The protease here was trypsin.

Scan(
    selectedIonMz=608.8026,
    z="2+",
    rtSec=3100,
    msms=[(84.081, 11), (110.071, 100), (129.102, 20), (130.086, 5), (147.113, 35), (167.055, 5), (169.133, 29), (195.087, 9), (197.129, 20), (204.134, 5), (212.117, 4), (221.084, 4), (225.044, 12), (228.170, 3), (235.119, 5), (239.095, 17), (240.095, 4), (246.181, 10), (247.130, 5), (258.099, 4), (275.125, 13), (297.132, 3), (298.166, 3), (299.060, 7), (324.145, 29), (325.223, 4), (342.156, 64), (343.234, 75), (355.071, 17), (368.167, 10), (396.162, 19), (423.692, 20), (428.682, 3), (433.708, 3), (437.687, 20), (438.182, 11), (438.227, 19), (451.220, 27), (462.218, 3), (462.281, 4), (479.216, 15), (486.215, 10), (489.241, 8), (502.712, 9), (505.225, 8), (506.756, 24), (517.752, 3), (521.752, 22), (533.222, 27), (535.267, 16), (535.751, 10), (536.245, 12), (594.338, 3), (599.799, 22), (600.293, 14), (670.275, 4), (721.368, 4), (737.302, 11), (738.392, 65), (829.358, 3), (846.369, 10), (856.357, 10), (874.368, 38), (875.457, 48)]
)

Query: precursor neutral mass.
1215.591 Da, found by subtracting 1.00728 from the m/z and multiplying the difference by 2.

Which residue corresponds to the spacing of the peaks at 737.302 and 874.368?
Gap: 137.066 | Match: histidine (H) | Residue mass: 137.059

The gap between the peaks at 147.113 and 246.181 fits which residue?
The match is valine (V): gap 99.068, residue mass 99.068.

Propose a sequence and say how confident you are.
FGHHGSNHPVK [secure]

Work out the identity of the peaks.
y1: 147.113
y2: 246.181
y3: 343.234
y5: 594.338
y7: 738.392
y8: 875.457
y8^2+: 438.227
y9^2+: 506.756
y10^2+: 535.267
b3: 342.156
b4: 479.216
b7: 737.302
b8: 874.368
b8^2+: 437.687
b9^2+: 486.215
b10^2+: 535.751
y1-H2O: 129.102
y1-NH3: 130.086
y2-H2O: 228.170
y3-H2O: 325.223
y4-H2O: 462.281
y7-NH3: 721.368
b3-H2O: 324.145
b8-H2O: 856.357
b8-H2O^2+: 428.682
a4: 451.220
a8: 846.369
precursor-H2O^2+: 599.799
precursor-NH3^2+: 600.293
internal PV-CO: 169.133
internal GH: 195.087
internal PV: 197.129
internal HP: 235.119
internal HH-CO: 247.130
internal HH: 275.125
internal HGSN: 396.162
immonium K-NH3: 84.081
immonium H: 110.071

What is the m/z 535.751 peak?
m/z 535.751 is due to b10^2+, that is, the first 10 residues (FGHHGSNHPV), charge 2+.

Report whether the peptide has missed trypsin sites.
Zero missed sites.

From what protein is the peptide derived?
Carbamoyl phosphate synthase small chain (carA, O25835, Helicobacter pylori), residues 287 to 297.